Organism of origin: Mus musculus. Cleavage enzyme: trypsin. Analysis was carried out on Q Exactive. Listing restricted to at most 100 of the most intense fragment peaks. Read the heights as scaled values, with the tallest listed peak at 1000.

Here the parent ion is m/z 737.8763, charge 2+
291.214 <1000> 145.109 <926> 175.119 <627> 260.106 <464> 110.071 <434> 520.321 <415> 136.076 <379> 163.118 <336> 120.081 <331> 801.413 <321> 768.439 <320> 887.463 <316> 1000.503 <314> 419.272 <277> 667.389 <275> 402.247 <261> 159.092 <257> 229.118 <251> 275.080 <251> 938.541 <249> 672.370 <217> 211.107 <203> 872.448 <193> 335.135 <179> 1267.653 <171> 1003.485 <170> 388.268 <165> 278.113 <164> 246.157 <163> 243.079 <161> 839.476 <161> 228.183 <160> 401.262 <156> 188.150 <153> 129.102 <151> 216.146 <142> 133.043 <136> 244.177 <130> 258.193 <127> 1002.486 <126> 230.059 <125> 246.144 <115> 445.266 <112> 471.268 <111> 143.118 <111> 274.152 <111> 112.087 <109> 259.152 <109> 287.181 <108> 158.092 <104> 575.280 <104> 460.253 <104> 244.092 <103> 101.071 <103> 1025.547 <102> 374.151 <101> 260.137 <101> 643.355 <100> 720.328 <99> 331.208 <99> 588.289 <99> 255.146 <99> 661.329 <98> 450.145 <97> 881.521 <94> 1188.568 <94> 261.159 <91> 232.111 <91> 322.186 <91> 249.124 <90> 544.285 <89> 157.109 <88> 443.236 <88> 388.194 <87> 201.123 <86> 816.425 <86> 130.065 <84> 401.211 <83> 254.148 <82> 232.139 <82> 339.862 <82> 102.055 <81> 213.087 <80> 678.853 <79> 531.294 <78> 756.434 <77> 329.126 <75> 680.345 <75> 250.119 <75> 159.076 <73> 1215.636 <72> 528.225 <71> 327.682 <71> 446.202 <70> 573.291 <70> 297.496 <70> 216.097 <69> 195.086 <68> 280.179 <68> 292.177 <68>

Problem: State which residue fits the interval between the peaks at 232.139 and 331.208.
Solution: gap=99.069; residue=valine (V); residue mass=99.068

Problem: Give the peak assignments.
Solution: {"y1+": 175.119, "y2+": 232.139, "y3+": 331.208, "y4+": 460.253, "y5+": 575.280, "y7+": 816.425, "y8+": 887.463, "y9+": 1002.486, "y10+": 1188.568, "b1+": 216.146, "b2+": 287.181, "b4+": 588.289, "y1-H2O+": 157.109, "y1-NH3+": 158.092, "a1+": 188.150, "a3+": 445.266, "imm. Q": 101.071, "imm. E": 102.055, "imm. R-NH3": 112.087, "imm. W": 159.092, "intact tag": 145.109}

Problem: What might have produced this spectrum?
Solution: (itraq4)-AAWN(deam)ALQDEVGR (almost certain)

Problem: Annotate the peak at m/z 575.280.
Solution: For m/z 575.280, the assignment is y5+: the last 5 residues (DEVGR), charge 1+.

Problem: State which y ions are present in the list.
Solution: y1, y2, y3, y4, y5, y7, y8, y9 and y10.

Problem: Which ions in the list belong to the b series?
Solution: b1, b2 and b4.